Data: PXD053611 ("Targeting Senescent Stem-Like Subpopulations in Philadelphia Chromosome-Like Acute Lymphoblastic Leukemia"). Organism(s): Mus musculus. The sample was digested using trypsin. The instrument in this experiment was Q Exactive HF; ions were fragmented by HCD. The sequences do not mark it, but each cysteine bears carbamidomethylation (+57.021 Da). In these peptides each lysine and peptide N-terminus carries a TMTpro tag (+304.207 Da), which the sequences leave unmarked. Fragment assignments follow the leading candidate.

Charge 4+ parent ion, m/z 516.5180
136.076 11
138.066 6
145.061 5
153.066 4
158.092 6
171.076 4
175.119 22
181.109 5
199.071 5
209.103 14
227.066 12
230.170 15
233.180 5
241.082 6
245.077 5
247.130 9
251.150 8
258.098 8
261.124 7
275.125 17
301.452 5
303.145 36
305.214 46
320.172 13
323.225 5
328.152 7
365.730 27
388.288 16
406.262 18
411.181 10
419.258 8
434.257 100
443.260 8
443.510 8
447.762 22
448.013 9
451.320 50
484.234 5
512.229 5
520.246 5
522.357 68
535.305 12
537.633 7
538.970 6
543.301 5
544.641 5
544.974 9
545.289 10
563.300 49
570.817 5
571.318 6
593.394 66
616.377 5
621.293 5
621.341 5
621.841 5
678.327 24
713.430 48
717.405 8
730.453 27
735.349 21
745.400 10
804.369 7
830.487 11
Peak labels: 451.320 y1 +K, 522.357 y2 +A, 593.394 y3 +A, 730.453 y4 +H, 365.730 y4++, 570.817 y7++ +CLH, 621.341 y8++ +T, 434.257 b1 +E, 563.300 b2 +E, 678.327 b3 +D, 735.349 b4 +G, 713.430 y4-NH3, 545.289 b2-H2O, 804.369 b5-H2O, 406.262 a1, 535.305 a2, 145.061 internal GS, 181.109 internal HA-CO, 209.103 internal HA, 227.066 internal ED-H2O, 245.077 internal ED, 247.130 internal HH-CO, 251.150 internal LH, 275.125 internal HH, 411.181 internal CLH, 512.229 internal TCLH, 305.214 tag ion, 571.318 y7++ iso1, 621.841 y8++ iso1
First choice: EEDGSTCLHHAAK (prob. 99%)
PTMs: only the fixed ones
Chemical formula: C74[13C]14H141N21[15N]4O29S
Precursor error: +1.5 ppm
Share of listed intensity explained: 68%
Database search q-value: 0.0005
Protein match: Histone-lysine N-methyltransferase EHMT2 (Ehmt2, Q9Z148)
Protein's organism: Mus musculus
Stretches of unproven order: C7-H9